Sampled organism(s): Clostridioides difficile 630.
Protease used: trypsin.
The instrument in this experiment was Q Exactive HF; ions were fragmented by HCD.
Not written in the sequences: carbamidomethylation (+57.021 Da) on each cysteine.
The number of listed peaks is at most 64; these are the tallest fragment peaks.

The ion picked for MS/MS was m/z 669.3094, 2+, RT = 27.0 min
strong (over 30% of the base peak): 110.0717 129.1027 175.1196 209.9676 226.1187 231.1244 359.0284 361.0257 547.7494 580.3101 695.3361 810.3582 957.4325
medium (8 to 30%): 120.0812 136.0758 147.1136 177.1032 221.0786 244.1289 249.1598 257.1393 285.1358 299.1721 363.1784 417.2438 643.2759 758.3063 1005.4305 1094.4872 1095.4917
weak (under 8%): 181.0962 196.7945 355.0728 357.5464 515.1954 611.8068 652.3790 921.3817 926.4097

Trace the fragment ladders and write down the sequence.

From precursor m/z 669.3094 and charge 2+, the neutral mass comes to 1336.604 Da.

y series, C-terminal end first, starting from the mass of water plus a proton (19.018):
y1 175.1196: +156.1018 = R
y3 417.2438: +242.1242 = maybe E + L/I, or K + N; order not shown
y4 580.3101: +163.0663 = Y
y5 695.3361: +115.0260 = tentatively D
y6 810.3582: +115.0221 = D
y7 957.4325: +147.0743 = F
y8 1094.4872: +137.0547 = H
From the last y ion to the intact peptide (MH+): 243.12 = maybe D + K, or R + S; order not shown

Starting from a proton (1.007), the b series reads from the N-terminus:
b2 244.1289: +243.1216 = maybe D + K, or R + S; order not shown
b? 643.2759: +399.1470 = a stretch that the mass alone does not identify
b? 758.3063: +115.0304 = tentatively D
b? 921.3817: +163.0754 = Y
What remains between the final b ion and the whole peptide (MH+, less water)? 398.22 = a stretch that the mass alone does not identify

Reading, N- to C-terminus: <gap 243.1216>HFD<gap 115.0304>Y<gap 242.1242>R (unresolved stretches are given as masses).

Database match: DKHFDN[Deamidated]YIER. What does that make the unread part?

243.1216 = DK (calculated 243.122)
115.0304 = N[Deamidated] (calculated 115.027)
242.1242 = IE (calculated 242.127)
Its calculated mass is 1336.605 Da, and the precursor gives 1336.604.

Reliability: high
Fragment annotation:
Imm-H	110.0717
Imm-F	120.0812
Imm-Y	136.0758
y1	175.1196
b2-H2O	226.1187
b2	244.1289
int. HF-CO	257.1393
int. HF	285.1358
b3-H2O	363.1784
y3	417.2438
y8²⁺	547.7494
y4	580.3101
y9²⁺	611.8068
b5	643.2759
y5	695.3361
b6	758.3063
y6	810.3582
b7	921.3817
y7	957.4325
y8	1094.4872
y8 M+1	1095.4917